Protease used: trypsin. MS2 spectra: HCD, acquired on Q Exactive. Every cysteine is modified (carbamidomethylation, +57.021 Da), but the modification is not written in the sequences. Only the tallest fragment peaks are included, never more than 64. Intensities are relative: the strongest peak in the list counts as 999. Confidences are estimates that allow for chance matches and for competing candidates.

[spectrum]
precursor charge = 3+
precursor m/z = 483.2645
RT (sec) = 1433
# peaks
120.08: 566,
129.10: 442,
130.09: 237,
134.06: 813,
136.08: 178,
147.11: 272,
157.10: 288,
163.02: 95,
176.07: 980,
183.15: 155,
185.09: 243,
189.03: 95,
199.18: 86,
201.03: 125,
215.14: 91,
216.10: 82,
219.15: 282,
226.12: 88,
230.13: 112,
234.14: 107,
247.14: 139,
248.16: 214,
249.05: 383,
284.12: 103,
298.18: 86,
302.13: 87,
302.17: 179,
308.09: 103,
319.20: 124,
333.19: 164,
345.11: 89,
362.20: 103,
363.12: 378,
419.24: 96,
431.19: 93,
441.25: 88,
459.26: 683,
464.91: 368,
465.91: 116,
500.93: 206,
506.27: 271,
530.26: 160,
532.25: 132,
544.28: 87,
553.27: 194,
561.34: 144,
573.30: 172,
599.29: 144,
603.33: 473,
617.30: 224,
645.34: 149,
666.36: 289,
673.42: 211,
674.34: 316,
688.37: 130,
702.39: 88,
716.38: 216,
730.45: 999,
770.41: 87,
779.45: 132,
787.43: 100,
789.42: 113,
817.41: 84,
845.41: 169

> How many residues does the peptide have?
The peptide has 14 residues.

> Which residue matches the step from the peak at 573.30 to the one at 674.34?
The gap amounts to 101.04; the matching residue is threonine (T) at residue mass 101.05.

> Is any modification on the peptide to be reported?
No.

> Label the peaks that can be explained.
ion	m/z
y1 +K	147.11
y2 +S	234.14
y4 +GA	362.20
y5 +P	459.26
y5++	230.13
y6 +N	573.30
y7 +T	674.34
y8 +L	787.43
b2 +VF	247.14
y1-H2O	129.10
y1-NH3	130.09
y5-H2O	441.25
y8-NH3	770.41
b5-H2O	530.26
a2	219.15
internal-GAS	216.10
internal-PGA	226.12
internal-AET-H2O	284.12
internal-AET	302.13
F immonium	120.08

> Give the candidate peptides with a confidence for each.
1. VFAETLLTNPGASK, probability 0.99

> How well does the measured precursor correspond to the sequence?
Taking 483.2646 as the calculated m/z, the error equals -0.1 ppm.

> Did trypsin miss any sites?
Missed cleavages: none.